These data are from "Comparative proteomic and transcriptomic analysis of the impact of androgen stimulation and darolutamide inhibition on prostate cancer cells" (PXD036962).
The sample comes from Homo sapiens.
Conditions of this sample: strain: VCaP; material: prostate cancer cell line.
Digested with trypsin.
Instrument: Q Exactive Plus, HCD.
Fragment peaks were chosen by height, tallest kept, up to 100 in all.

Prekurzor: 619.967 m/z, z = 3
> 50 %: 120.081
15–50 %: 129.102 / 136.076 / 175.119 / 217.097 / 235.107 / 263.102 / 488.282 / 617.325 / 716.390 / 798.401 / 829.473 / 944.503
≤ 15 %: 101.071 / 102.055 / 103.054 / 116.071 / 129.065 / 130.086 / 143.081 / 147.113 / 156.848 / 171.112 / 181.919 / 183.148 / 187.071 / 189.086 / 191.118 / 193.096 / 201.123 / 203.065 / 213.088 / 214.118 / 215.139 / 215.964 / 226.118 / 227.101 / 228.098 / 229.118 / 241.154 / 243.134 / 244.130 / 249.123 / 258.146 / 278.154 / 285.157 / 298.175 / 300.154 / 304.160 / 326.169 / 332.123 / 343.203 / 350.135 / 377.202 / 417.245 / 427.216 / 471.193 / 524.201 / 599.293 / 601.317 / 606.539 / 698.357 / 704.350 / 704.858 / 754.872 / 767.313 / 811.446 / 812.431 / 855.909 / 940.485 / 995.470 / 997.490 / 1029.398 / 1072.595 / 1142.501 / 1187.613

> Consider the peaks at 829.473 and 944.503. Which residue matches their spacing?
The difference is 115.030, which corresponds to aspartate (D), residue mass 115.027.

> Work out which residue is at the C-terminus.
R = arginine.

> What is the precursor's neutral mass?
1856.879 Da, calculated as (m/z − 1.00728) × 3.

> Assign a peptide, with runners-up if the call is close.
1. FDSTGYDKDLVEALER | confident

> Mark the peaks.
120.081 Imm-F; 617.325 y5; 263.102 b2; 716.390 y6; 488.282 y4; 175.119 y1; 944.503 y8; 235.107 a2; 136.076 Imm-Y; 798.401 y14(2+); 829.473 y7; 243.134 internal-LE; 855.909 y15(2+); 201.123 internal-DL-CO; 417.245 y3; 229.118 internal-DL; 304.160 y2; 102.055 Imm-E; 300.154 internal-VEA; 1187.613 y10; 1142.501 b10; 215.139 internal-LE-CO; 244.130 internal-DK; 1029.398 b9; 754.872 y13(2+); 1072.595 y9; 704.350 y12(2+); 189.086 internal-ST; 350.135 b3; 332.123 b3-H2O; 203.065 internal-DS

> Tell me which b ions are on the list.
b2, b3, b9 and b10.

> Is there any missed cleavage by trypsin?
The missed-cleavage count is 1, with no cut after K8.